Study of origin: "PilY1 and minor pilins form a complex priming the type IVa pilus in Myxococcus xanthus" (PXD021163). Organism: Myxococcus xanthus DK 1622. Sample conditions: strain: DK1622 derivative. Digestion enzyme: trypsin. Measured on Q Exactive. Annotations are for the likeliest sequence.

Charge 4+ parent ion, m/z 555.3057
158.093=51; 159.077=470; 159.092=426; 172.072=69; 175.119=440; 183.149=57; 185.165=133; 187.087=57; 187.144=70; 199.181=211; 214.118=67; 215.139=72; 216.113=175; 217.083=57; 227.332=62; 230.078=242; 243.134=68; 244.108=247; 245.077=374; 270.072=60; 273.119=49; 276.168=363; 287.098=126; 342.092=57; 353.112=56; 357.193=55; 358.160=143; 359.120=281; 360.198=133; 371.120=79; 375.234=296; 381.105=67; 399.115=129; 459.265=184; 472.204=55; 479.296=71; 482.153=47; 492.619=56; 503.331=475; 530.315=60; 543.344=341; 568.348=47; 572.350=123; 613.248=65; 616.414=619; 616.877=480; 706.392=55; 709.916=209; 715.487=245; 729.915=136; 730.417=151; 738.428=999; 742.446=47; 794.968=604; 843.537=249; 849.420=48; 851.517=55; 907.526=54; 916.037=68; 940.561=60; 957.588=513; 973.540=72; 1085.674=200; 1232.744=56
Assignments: 738.428 y12^2, 616.414 y5, 794.968 y13^2, 957.588 y8, 616.877 y10^2, 503.331 y4, 159.077 b2, 175.119 y1, 159.092 imm. W, 245.077 internal-DE, 276.168 y2, 543.344 y9^2, 375.234 y3, 359.120 internal-NDE, 843.537 y7, 244.108 internal-GW, 715.487 y6, 230.078 internal-ND, 709.916 y11^2, 1085.674 y9, 216.113 internal-GW-28, 730.417 y12-17^2 isotope, 358.160 internal-DEL, 729.915 y12-17^2, 287.098 internal-GND, 371.120 b4-17, 215.139 internal-EL-28, 973.540 y16^2, 479.296 y8^2, 172.072 internal-GN, 916.037 y15^2, 243.134 internal-EL, 613.248 b6-17, 530.315 y13^3, 940.561 y8-17, 217.083 internal-DE-28, 492.619 y12^3, 1232.744 y10, 357.193 internal-LGW, 851.517 y14^2, 706.392 y18^3, 472.204 internal-NDEL, 907.526 y15-17^2, 158.093 y1-17, 273.119 b3
Peptide candidates:
1. TGNDELLGWFKNQVLKVTR, 99%
Elemental formula: C100H160N28O29; Calculated mass: 2217.1906 Da; Matched intensity: 86%; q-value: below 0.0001; Protein match: Antifreeze protein (MXAN_5582, Q1D0V2); Position in protein: 150-168; Organism: Myxococcus xanthus; Neutral mass: 2217.194 Da